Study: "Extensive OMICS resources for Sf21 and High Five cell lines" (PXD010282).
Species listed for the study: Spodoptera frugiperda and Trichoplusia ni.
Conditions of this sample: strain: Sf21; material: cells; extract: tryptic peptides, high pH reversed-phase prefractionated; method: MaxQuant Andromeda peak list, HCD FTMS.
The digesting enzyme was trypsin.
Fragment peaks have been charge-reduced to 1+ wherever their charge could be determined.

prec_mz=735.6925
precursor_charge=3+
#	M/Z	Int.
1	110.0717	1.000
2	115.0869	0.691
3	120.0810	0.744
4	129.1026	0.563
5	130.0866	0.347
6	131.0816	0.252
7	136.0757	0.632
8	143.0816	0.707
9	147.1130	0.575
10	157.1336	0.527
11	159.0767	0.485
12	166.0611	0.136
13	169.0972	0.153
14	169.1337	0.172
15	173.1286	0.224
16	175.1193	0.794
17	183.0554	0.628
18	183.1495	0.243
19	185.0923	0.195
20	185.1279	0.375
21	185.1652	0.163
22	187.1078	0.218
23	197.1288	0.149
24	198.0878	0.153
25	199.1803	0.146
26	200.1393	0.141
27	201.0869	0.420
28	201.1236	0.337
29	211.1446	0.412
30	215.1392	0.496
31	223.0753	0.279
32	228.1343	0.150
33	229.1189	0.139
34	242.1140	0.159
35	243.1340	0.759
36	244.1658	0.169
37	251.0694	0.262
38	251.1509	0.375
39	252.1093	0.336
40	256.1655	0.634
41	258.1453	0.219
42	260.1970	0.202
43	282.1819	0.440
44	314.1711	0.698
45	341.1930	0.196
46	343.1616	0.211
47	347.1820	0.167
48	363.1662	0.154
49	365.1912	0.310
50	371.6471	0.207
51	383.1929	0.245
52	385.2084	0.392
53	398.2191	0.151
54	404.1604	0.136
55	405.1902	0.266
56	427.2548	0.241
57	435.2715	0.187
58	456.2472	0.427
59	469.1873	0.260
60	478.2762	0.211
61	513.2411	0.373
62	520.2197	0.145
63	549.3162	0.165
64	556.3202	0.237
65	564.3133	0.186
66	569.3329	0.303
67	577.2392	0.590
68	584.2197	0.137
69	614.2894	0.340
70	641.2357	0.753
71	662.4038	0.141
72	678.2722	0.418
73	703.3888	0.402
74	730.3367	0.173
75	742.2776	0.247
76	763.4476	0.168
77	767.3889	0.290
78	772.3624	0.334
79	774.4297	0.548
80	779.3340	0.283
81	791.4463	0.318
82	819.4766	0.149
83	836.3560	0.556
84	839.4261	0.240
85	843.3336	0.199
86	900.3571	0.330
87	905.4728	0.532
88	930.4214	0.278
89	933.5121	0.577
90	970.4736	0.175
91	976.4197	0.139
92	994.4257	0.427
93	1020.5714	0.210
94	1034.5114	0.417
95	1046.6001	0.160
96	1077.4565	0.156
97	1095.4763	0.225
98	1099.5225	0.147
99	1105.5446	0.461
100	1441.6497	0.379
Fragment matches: 175.1193 y1+, 469.1873 y3+, 584.2197 y4+, 641.2357 y5+, 742.2776 y6+, 371.6471 y6++, 843.3336 y7+, 900.3571 y8+, 143.0816 b2+, 256.1655 b3+, 385.2084 b4+, 456.2472 b5+, 569.3329 b6+, 819.4766 b8+, 933.5121 b9+, 1046.6001 b10+, 405.1902 y3-CH4SO+, 520.2197 y4-CH4SO+, 577.2392 y5-CH4SO+, 779.3340 y7-CH4SO+, 836.3560 y8-CH4SO+, 994.4257 y10-CH4SO+, 1095.4763 y11-CH4SO+, 115.0869 a2+, 314.1711 int(AIE), 365.1912 int(IHN), 427.2548 int(IEAL), 435.2715 int(ALIH), 478.2762 int(LIHN), 110.0717 imm H
Proposed sequence: AAIEALIHNLTGTGTTGDM[Oxidation]M[Oxidation]R, 99%
Theoretical neutral mass: 2204.0566 Da
Bond coverage: 15 of 20
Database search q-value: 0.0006
Order not shown by the fragments: I7-H8, T11-T13